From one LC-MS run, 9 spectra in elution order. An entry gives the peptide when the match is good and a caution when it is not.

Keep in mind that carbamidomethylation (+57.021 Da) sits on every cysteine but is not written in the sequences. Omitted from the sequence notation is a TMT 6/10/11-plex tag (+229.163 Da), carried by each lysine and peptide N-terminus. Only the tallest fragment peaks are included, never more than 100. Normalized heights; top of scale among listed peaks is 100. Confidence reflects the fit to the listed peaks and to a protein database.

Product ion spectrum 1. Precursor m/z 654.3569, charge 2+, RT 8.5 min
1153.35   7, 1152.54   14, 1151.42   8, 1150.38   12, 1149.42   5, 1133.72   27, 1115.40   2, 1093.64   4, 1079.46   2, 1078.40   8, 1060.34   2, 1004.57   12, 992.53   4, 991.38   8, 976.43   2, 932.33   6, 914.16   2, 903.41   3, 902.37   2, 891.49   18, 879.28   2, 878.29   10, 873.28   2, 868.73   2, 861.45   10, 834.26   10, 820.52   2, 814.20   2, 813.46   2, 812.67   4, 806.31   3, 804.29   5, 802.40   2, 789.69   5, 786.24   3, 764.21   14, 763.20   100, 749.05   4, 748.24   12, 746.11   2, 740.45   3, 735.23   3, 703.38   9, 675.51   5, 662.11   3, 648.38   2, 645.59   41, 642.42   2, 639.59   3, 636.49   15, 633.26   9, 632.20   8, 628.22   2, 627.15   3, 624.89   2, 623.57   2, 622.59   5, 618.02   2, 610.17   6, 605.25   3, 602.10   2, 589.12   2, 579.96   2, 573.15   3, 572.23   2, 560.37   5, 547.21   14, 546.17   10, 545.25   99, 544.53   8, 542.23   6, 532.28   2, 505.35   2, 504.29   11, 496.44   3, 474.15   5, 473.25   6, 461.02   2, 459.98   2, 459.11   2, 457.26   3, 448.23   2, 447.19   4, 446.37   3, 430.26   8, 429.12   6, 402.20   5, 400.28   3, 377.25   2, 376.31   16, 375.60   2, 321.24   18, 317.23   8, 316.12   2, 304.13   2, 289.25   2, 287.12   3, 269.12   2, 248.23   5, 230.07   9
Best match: EADMQQK (about even)
Matched peaks:
y(1)+: 376.31
y(2)+: 504.29
y(3)+: 632.20
y(4)+: 763.20
y(5)+: 878.29
b(2)+: 430.26
b(3)+: 545.25
b(5)+: 804.29
y(5)-NH3+: 861.45
b(5)-H2O+: 786.24
a(2)+: 402.20
p-H2O++: 645.59
y(1)+ 13C: 377.25
y(2)+ 13C: 505.35
b(3)+ 13C: 546.17
y(4)+ 13C: 764.21
y(5)+ 13C: 879.28

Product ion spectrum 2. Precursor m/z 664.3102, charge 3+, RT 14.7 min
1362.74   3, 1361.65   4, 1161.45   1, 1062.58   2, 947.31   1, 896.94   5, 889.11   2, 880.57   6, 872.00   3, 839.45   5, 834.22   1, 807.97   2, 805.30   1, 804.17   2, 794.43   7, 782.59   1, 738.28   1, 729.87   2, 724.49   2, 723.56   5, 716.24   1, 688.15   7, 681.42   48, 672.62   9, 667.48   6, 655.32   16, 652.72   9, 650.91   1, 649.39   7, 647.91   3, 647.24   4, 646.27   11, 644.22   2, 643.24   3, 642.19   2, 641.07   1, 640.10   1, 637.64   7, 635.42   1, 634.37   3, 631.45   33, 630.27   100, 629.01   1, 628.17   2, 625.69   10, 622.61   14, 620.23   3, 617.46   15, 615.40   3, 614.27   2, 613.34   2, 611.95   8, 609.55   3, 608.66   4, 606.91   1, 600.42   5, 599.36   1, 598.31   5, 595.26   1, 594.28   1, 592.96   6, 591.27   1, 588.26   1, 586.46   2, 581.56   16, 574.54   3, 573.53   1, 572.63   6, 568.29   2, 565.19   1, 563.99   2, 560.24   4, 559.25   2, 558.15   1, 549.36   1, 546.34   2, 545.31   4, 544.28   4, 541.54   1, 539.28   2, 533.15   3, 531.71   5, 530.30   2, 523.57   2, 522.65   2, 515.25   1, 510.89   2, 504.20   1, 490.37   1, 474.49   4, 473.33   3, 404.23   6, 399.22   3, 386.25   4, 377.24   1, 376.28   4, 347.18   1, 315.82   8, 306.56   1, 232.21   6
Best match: none found

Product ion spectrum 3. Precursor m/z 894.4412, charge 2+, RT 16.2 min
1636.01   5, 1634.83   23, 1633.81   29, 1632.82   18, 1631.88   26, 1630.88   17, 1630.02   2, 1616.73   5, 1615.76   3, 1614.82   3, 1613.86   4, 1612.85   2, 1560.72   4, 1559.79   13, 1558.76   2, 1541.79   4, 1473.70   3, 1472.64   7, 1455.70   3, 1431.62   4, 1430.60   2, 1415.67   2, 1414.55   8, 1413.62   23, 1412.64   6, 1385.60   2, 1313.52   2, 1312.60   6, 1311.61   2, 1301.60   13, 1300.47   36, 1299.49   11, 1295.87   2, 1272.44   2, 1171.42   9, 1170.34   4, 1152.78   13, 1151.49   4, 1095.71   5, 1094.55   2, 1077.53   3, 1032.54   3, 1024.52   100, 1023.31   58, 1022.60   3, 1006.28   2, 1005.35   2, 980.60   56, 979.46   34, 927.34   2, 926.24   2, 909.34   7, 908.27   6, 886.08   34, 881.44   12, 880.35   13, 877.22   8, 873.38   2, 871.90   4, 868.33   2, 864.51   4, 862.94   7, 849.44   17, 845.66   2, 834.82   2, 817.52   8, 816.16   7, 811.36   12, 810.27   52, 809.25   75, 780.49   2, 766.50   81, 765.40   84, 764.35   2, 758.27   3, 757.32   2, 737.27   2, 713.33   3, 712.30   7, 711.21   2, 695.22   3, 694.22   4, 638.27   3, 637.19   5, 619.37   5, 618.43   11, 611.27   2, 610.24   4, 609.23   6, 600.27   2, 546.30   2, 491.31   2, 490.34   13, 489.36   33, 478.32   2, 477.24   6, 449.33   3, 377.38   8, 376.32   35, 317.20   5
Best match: unassigned

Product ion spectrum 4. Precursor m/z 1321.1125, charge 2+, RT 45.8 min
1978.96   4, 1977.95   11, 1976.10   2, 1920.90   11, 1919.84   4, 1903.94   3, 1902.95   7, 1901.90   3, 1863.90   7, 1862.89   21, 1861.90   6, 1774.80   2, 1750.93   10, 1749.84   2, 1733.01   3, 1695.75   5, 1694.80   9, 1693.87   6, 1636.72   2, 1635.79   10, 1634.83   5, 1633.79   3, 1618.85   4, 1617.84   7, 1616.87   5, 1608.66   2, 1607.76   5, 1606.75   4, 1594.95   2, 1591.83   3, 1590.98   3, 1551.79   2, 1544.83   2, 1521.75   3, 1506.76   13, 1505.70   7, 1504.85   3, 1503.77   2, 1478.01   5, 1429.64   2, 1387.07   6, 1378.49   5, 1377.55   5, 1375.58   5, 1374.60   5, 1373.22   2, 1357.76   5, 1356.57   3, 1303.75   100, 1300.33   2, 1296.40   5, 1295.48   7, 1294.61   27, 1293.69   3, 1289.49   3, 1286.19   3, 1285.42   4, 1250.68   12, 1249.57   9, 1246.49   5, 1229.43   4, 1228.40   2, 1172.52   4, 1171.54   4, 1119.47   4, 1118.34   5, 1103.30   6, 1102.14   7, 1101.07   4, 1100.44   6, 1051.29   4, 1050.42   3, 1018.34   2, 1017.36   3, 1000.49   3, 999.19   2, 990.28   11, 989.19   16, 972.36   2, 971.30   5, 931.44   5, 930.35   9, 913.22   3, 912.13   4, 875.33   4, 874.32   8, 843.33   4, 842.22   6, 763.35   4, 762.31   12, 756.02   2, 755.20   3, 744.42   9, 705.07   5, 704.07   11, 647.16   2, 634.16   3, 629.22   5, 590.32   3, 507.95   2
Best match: not identified

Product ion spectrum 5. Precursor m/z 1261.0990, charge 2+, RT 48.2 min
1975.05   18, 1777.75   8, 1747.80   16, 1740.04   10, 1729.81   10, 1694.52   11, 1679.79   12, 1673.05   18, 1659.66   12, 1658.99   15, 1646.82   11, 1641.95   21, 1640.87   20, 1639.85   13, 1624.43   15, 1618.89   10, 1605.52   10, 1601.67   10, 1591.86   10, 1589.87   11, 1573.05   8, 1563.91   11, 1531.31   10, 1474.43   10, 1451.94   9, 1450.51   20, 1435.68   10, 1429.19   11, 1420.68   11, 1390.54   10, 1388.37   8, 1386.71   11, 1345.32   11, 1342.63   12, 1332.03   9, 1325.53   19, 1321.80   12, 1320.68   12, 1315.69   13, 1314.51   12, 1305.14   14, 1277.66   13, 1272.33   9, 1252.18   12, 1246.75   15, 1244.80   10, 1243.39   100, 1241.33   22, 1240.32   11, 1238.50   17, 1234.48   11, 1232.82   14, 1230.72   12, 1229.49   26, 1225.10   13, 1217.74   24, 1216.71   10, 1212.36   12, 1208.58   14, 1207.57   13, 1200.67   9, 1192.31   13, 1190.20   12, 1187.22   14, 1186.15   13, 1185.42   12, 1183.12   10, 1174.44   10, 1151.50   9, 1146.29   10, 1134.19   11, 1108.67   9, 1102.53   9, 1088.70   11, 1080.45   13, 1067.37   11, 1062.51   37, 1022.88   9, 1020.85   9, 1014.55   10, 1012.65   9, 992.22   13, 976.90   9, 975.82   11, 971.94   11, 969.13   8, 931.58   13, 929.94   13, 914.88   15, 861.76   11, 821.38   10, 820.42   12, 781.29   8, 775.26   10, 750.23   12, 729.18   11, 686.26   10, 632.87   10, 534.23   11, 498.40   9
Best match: no confident match

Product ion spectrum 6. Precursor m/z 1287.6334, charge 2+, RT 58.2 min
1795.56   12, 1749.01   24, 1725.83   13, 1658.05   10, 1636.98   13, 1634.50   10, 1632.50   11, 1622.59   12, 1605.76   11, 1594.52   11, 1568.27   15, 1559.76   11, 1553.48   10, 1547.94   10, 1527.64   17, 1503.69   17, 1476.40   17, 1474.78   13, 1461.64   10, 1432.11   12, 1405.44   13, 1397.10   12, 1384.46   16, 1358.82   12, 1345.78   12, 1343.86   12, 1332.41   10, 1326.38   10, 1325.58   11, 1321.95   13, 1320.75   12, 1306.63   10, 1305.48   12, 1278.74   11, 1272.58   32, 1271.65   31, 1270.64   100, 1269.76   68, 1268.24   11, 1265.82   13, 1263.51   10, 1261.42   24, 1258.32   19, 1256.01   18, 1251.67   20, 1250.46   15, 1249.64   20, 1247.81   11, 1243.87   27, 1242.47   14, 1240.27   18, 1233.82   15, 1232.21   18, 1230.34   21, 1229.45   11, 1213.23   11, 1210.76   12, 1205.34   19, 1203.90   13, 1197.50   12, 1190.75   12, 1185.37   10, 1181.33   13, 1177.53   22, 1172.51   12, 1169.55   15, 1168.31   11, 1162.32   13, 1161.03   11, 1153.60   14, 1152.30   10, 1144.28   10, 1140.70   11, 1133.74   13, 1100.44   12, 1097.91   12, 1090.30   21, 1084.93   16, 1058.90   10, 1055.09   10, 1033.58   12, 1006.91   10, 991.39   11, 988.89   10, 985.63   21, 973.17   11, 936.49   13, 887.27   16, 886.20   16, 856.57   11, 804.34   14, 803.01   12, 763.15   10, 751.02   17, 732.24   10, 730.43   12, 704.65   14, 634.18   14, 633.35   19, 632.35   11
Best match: unassigned

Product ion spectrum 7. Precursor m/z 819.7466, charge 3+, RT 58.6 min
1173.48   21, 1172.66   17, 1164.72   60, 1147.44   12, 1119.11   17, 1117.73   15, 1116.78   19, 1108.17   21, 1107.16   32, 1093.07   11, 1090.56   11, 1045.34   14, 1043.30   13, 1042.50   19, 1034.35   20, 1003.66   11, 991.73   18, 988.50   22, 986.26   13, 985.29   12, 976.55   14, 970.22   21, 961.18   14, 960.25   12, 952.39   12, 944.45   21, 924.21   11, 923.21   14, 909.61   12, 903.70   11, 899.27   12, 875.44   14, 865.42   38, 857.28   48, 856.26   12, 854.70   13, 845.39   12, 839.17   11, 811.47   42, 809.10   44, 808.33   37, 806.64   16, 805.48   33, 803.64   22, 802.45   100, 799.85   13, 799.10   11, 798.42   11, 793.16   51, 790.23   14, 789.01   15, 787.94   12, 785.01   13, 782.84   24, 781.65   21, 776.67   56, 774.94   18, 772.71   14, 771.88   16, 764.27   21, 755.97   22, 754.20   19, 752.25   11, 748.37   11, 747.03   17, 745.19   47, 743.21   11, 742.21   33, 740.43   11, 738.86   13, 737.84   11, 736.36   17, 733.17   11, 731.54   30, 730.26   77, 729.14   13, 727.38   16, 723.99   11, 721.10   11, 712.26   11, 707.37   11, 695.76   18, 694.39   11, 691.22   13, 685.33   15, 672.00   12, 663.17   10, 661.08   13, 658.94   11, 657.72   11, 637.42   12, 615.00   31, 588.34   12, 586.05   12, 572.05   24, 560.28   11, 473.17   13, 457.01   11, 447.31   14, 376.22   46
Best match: unassigned

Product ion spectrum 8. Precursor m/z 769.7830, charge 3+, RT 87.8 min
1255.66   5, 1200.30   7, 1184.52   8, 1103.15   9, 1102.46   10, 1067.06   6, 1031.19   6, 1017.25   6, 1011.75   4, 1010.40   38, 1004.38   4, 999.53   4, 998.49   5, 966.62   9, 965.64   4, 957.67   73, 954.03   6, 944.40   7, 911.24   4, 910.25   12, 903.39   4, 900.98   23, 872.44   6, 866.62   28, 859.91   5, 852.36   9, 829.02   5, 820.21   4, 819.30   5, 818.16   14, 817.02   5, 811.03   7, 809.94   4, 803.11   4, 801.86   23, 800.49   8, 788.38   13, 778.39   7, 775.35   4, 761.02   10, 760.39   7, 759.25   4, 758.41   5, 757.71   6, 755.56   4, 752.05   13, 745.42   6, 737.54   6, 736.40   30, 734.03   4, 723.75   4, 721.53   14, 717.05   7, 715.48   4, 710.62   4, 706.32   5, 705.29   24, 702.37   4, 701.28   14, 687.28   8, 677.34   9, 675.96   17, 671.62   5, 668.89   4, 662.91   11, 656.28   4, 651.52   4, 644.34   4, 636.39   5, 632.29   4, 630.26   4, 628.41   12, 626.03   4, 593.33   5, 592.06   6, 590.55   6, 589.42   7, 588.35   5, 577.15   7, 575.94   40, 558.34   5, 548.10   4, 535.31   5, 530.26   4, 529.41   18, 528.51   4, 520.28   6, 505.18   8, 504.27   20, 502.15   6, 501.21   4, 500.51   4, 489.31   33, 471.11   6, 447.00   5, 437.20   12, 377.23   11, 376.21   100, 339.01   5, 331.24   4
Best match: SLVTASPLWASFLESLK (almost certain)
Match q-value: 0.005
Matched peaks:
y(1)+: 376.21
y(2)+: 489.31
y(3)+: 575.94
y(4)+: 705.29
y(5)+: 818.16
b(3)+: 529.41
b(4)+: 630.26
b(5)+: 701.28
b(6)+: 788.38
b(8)+: 998.49
b(9)+: 1184.52
b(10)+: 1255.66
b(10)++: 628.41
b(13)++: 801.86
b(14)++: 866.62
b(15)++: 910.25
b(16)++: 966.62
b(11)-H2O++: 662.91
b(12)-H2O++: 736.40
b(15)-H2O++: 900.98
b(16)-H2O++: 957.67
a(3)+: 501.21
y(1)+ 13C: 377.23
b(3)+ 13C: 530.26
b(5)+ 13C: 702.37
y(4)+ 13C: 706.32
y(5)+ 13C: 819.30
b(8)+ 13C: 999.53

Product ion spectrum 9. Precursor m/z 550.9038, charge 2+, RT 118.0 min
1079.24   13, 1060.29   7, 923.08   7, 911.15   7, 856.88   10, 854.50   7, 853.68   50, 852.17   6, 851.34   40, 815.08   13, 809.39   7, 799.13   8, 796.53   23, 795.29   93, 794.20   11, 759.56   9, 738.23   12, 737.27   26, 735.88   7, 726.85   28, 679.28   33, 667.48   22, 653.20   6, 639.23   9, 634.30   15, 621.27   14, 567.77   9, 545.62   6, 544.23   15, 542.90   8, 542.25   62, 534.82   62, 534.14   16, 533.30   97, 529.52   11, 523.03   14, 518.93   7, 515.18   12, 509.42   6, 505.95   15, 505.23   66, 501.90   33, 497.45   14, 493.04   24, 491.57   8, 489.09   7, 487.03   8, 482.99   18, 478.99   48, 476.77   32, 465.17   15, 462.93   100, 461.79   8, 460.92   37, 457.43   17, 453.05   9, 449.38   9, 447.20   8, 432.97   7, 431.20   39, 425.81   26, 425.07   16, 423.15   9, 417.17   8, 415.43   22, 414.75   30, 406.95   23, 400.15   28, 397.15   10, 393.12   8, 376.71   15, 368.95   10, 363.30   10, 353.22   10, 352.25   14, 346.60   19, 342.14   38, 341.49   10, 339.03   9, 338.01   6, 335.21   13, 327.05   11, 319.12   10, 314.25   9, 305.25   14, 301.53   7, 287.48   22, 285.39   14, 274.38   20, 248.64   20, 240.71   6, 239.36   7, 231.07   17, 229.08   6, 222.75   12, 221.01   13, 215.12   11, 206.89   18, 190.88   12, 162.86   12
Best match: unidentified

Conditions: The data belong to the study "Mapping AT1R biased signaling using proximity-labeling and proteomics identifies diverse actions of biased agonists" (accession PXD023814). Organism(s): Homo sapiens. The study maps proteins near the angiotensin II type 1 receptor (AT1R) after stimulation with six ligands of different bias (full agonist, partial agonist, G protein-biased and beta-arrestin-biased agonists) at 90 s, 10 min and 60 min, using APEX peroxidase proximity labeling in receptor-overexpressing cells. Biotinylated proteins were enriched and quantified by multiplexed TMT proteomics, with four independent experiments per time point. Sample details: material: cells (streptavidin-enriched proximity-labeled proteins); genotype: doxycycline-inducible AT1R-APEX overexpression; extract: biotin-streptavidin enrichment; method: TMT multiplexed labeling, Orbitrap. enzyme=trypsin. Fragmentation technique: CID. Expect fragment mass errors of up to 0.5 m/z.